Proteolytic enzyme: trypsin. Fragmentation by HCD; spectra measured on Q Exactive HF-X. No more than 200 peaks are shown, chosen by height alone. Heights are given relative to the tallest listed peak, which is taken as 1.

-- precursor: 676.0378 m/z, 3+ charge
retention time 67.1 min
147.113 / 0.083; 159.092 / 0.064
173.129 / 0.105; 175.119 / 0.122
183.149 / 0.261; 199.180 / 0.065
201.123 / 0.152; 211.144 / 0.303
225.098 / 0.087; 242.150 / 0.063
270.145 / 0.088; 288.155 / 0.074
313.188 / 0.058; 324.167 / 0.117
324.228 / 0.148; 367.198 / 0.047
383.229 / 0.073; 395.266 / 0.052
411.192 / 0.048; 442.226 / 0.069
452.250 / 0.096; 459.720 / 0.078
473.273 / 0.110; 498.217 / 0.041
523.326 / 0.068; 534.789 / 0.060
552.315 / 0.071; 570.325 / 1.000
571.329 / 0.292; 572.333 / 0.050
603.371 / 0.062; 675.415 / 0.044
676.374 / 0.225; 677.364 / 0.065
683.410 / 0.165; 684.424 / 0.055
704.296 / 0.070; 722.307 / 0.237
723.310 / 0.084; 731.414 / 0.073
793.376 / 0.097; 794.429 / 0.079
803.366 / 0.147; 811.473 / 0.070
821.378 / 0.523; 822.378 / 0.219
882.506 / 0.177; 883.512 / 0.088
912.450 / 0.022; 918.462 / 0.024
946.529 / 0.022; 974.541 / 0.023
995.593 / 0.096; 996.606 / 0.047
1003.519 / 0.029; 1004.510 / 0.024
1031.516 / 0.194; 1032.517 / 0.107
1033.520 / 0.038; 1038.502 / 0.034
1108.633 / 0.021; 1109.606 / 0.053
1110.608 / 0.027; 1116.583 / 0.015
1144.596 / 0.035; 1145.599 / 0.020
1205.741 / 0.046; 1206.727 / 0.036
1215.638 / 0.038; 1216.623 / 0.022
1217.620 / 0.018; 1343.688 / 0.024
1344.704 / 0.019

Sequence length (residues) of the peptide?
The peptide has 20 residues.

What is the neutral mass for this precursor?
First m/z − 1.00728, then × 3: 2025.092 Da.

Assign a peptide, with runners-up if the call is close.
HSVPDEGVPLLAQLPPTAGK [very high]

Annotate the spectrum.
y6 (570.33); b8 (821.38); internal PL (211.14); y6 13C (571.33); internal PL-CO (183.15); b7 (722.31); b8 13C (822.38); b10 (1031.52); y9 (882.51); y7 (683.41); internal PLL (324.23); b8-H2O (803.37); b3 (324.17); y5 (473.27); b10 13C (1032.52); y10 (995.59); internal PTA (270.15); y9 13C (883.51); b2 (225.10); b7 13C (723.31); y1 (147.11); b9(2+) (459.72); y6-H2O (552.32); y8 (811.47); b7-H2O (704.30); internal PLLAQ (523.33); internal QL (242.15); y12(2+) (603.37); internal LAQ (313.19); internal PLLA (395.27); y6 13C2 (572.33); b8(2+) (411.19); y10 13C (996.61); internal PPTA (367.20); internal PDEGV (498.22); b12 (1215.64); b10 13C2 (1033.52); b11 (1144.60); a10 (1003.52); b13 (1343.69); b11 13C (1145.60)

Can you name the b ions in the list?
b2, b3, b7, b8, b9, b10, b11, b12 and b13.

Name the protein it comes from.
Tuftelin-interacting protein 11 (Tfip11, Q9ERA6), residues 290 to 309.

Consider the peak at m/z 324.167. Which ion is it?
m/z 324.167 is labelled b3, which refers to the first 3 residues (HSV), charge 1+.